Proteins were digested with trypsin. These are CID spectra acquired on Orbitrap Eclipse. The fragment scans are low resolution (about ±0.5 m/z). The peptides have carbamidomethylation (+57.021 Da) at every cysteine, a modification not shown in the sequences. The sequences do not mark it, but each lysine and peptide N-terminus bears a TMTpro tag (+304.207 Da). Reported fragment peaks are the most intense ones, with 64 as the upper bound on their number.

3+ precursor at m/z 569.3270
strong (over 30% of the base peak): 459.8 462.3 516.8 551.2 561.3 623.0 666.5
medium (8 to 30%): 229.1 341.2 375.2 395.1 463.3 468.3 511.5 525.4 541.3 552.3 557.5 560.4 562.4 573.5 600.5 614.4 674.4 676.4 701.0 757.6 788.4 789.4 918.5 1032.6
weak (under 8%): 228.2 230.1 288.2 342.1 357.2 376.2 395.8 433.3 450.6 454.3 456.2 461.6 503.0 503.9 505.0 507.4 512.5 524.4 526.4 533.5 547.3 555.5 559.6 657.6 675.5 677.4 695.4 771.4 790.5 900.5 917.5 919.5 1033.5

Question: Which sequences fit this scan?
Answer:
- LEELENLVSSLR, 99%

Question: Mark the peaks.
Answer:
288.2  y2
375.2  y3
462.3  y4
561.3  y5
674.4  y6
788.4  y7
395.1  y7^2+
917.5  y8
547.3  b2
676.4  b3
789.4  b4
918.5  b5
1032.6  b6
516.8  b6^2+
573.5  b7^2+
623.0  b8^2+
666.5  b9^2+
357.2  y3-H2O
701.0  b10-H2O^2+
757.6  b11-H2O^2+
376.2  y3 isotope
463.3  y4 isotope
562.4  y5 isotope
675.5  y6 isotope
677.4  b3 isotope
790.5  b4 isotope
919.5  b5 isotope
1033.5  b6 isotope

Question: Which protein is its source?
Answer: Tenascin (TNC, P24821), residues 126 to 137.

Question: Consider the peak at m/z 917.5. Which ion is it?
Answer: The identity of the m/z 917.5 peak is y8: the last 8 residues (ENLVSSLR), charge 1+.

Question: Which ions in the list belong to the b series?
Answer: b2, b3, b4, b5, b6, b7, b8 and b9.

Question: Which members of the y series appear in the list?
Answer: y2, y3, y4, y5, y6, y7 and y8.